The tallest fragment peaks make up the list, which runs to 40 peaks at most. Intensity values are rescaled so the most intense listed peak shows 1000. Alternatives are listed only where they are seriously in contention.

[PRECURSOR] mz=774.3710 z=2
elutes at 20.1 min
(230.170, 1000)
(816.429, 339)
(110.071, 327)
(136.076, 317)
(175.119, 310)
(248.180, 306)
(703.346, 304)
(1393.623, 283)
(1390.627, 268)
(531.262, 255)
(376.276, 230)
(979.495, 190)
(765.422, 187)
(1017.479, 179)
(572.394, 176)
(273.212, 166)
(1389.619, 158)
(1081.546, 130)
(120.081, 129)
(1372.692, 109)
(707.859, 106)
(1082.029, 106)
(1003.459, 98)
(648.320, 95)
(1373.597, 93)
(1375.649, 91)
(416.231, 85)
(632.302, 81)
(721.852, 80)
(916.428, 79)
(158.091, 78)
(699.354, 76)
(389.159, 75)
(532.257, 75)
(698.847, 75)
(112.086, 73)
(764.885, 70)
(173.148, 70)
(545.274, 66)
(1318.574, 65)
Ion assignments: 112.086 immonium R-NH3; 136.076 immonium Y; 158.091 y1-NH3; 175.119 y1; 230.170 intact tag; 273.212 a1; 389.159 y3-NH3; 545.274 b3; 699.354 b5-H2O; 816.429 b6; 979.495 b7; 1003.459 y8
Top candidate: [+229.1629]-AEDTAVYYC[+57.0215]AR
Probability correct: 90%
Modified residues: a TMT 6/10/11-plex tag on the N-terminus and carbamidomethylation on C9 | Elemental formula: C64[13C]4H103N16[15N]O22S | Precursor mass error: -0.9 ppm | Backbone bonds with an ion: 4 of 10 | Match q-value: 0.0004

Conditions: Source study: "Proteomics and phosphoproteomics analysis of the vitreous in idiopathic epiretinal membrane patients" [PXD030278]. Biological source: Homo sapiens. Recorded for this sample: material: vitreous humor. The protease here was trypsin. Spectra from Orbitrap Exploris 480, fragmentation method HCD.